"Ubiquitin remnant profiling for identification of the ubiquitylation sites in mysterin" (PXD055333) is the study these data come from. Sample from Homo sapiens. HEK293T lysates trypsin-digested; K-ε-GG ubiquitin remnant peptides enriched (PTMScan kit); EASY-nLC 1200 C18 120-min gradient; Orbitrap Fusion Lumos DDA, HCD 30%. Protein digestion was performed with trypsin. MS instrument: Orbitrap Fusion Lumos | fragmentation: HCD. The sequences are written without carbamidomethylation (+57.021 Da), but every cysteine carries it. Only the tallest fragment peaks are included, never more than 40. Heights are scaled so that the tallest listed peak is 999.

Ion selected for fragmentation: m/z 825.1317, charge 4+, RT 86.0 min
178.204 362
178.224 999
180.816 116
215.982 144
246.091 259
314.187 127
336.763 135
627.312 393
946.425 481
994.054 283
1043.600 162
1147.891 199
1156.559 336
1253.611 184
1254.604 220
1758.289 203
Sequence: MNLFSLCQK(+114.04)IEQCDYPPLPGEHYSEK [toss-up]
Measured neutral mass: 3296.498 Da
Marked peaks:
m/z 246.09: b2
m/z 627.31: y11^2+
m/z 946.43: y8
m/z 1156.56: y10
m/z 1253.61: y11
m/z 1254.60: y11 isotope